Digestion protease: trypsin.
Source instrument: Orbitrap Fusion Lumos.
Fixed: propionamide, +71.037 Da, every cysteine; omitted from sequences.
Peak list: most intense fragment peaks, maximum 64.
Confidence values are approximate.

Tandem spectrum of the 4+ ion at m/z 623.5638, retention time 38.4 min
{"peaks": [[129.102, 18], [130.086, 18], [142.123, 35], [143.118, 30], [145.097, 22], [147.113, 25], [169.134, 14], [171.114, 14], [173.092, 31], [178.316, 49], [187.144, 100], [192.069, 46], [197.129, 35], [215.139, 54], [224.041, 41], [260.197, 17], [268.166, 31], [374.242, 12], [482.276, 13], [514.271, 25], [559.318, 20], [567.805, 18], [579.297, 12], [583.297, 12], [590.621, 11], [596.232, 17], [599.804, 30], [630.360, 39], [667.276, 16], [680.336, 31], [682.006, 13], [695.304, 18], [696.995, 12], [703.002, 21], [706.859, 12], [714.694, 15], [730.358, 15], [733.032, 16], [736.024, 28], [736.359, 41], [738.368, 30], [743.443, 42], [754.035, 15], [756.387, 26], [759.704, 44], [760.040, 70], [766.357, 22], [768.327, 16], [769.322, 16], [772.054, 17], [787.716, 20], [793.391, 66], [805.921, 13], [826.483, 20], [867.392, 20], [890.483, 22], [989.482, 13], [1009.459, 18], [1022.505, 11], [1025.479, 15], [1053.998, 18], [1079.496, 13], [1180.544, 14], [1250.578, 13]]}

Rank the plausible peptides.
ITAVEDDHVVVDGNHM(+15.99)LAGQNLK
Match confidence: 99%
Also possible: n/a

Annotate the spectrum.
147.113: y1
260.197: y2
374.242: y3
559.318: y5
630.360: y6
743.443: y7
890.483: y8
514.271: y9++
599.804: y11++
706.859: y13++
756.387: y14++
805.921: y15++
583.297: y16+++
989.482: y18++
1053.998: y19++
703.002: y19+++
736.024: y20+++
759.704: y21+++
793.391: y22+++
215.139: b2
129.102: y1-H2O
130.086: y1-NH3
826.483: y8-CH4SO
482.276: y9-CH4SO++
567.805: y11-CH4SO++
197.129: b2-H2O
268.166: b3-H2O
187.144: a2
143.118: int(AV-CO)
145.097: int(TA-CO)
171.114: int(AV)
173.092: int(TA)
736.359: y20+++ 13C
760.040: y21+++ 13C

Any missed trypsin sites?
None.